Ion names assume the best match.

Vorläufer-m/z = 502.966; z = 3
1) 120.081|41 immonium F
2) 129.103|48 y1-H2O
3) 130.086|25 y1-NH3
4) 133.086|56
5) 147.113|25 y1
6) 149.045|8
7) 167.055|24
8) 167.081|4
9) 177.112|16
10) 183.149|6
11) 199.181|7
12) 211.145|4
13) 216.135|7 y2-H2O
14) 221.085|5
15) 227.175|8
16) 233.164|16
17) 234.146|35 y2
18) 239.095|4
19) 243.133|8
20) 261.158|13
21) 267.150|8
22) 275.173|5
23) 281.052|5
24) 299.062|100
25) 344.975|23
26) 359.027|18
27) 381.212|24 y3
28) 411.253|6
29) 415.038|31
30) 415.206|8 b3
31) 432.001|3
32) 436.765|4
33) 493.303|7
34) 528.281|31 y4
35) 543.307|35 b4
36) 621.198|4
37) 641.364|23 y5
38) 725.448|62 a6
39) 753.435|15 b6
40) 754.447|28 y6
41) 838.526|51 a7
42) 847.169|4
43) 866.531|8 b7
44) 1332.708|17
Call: [Gln->pyro-Glu]-QFRKPLIIFFSK 99%
PTMs: cyclisation to pyroglutamate on the N-terminus
Chemical formula: C76H115N17O15
Calculated monoisotopic mass: 1505.8759 Da
Explained intensity: 53%
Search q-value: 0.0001
Neutral mass: 1505.876 Da
Order taken from the database: Q1-R3, P5-L6

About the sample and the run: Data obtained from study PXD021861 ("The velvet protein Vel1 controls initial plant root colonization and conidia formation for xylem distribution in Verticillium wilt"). The biological material was derived from Verticillium dahliae JR2. Experimental condition: strain: JR2; material: mycelium; medium: potato dextrose medium; time: 72 h growth; extract: GFP-Trap affinity pull-down. The digest was prepared with trypsin. MS used: Q Exactive HF. Where isotope peaks gave a fragment's charge, it was converted to its singly charged m/z.